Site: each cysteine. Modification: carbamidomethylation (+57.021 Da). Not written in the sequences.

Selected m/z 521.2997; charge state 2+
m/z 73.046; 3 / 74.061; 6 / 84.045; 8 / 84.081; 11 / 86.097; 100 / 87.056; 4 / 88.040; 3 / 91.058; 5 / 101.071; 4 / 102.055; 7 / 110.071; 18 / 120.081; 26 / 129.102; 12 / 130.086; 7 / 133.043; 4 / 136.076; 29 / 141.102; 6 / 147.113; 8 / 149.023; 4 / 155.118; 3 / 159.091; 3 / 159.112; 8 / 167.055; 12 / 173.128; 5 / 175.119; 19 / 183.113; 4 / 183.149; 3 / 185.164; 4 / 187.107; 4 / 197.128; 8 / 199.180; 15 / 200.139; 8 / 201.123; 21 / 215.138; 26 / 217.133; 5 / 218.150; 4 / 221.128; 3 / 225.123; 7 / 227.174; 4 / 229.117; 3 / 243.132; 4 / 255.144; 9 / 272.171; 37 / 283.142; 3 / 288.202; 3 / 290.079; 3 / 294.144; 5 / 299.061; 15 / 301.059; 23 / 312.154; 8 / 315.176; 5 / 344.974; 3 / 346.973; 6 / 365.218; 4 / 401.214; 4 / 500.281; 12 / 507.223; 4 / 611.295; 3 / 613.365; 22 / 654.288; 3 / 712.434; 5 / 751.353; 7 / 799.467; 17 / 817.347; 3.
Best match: ELSVLVEPR
Confidence: 99%
Could also be: none
Modifications: none | Molecular formula: C46H80N12O15 | Mass error: -1.7 ppm | Matched intensity: 51% | Cleavages seen: 7 of 8 | Residues whose order the peaks leave open: E1-L2
Assignments: 84.045 = immonium E-H2O, 86.097 = immonium L/I, 102.055 = a1+, 159.112 = int SV-CO, 173.128 = int LS-CO, 175.119 = y1+, 183.113 = int LS-H2O, 187.107 = int SV, 201.123 = int LS, 215.138 = a2+, 225.123 = b2-H2O+, 229.117 = int VE, 243.132 = b2+, 255.144 = y2-NH3+, 272.171 = y2+, 312.154 = b3-H2O+, 401.214 = y3+, 500.281 = y4+, 613.365 = y5+, 712.434 = y6+, 799.467 = y7+

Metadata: The sample was prepared from Schistosoma mansoni. Sample conditions: material: male posterior third (back end); time: adult, 45 days after mouse infection; sex: male. Protein digestion was performed with trypsin.